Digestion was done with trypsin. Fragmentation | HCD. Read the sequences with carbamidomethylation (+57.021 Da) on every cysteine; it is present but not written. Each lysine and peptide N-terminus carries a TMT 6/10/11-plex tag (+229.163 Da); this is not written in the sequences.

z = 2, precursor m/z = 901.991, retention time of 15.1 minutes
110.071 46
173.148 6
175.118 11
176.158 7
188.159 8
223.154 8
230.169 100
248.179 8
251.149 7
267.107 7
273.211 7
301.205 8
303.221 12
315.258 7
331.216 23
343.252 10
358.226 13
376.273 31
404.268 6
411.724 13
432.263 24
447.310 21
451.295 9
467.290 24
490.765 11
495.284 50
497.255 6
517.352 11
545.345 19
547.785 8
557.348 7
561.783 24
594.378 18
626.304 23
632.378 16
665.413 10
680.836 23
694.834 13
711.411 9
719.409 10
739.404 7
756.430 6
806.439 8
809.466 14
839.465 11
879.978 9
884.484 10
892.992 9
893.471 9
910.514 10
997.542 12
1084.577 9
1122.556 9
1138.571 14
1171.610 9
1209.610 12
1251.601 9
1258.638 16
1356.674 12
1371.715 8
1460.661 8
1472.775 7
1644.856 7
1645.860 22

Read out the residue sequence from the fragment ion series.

Precursor neutral mass is 1801.967 Da (m/z 901.991, charge state 2+).

Here is the y series, read from the C-terminus and starting from water plus a proton (19.018):
y1 376.273: +357.255 = K(+229.16)
y2 447.310: +71.037 = A
y3 594.378: +147.068 = F
y4 665.413: +71.035 = A
y6 809.466: +144.053 = a gap that fits G + S (order open)
y7 910.514: +101.048 = T
y8 997.542: +87.028 = S
y9 1084.577: +87.035 = S
y10 1171.610: +87.033 = S
y11 1258.638: +87.028 = S
y12 1371.715: +113.077 = L/I
y13 1472.775: +101.060 = T
Last y ion to whole peptide (MH+): 330.20 = T with the terminal +229.16

b ladder from the N-terminus, baseline proton = 1.007:
b1 331.216: +330.209 = T with the terminal +229.16
b2 432.263: +101.047 = T
b3 545.345: +113.082 = L/I
b4 632.378: +87.033 = S
b5 719.409: +87.031 = S
b6 806.439: +87.030 = S
b7 893.471: +87.032 = S
b(n) 1138.571: +245.100 = a gap that fits M + N (order open)
b(n) 1209.610: +71.039 = A
b(n) 1356.674: +147.064 = F
Going from the last b ion to the whole peptide (MH+ minus water): 428.29 = a gap that fits A + K(+229.16) (order open)

Combined: TTLSSSST[144.053 Da]AFAK. These steps give only the mass of each gap. L = Leu or Ile.

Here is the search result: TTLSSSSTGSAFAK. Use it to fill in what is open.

GS weighs 144.053, for the gap of 144.053.
Total: 1801.983 Da calculated, 1801.967 Da from the precursor.

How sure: very strong, 99%
Matched peaks:
230.169	whole tag
376.273	y1
432.263	b2
331.216	b1
447.310	y2
545.345	b3
594.378	y3
632.378	b4
1258.638	y11
809.466	y6
1138.571	b10
1209.610	b11
997.542	y8
303.221	a1
1356.674	b12
517.352	a3
490.765	y8-NH3 2+
665.413	y4
910.514	y7
719.409	b5
1171.610	y10
1084.577	y9
892.992	precursor-H2O 2+
893.471	b7
806.439	b6
1371.715	y12
1472.775	y13
404.268	a2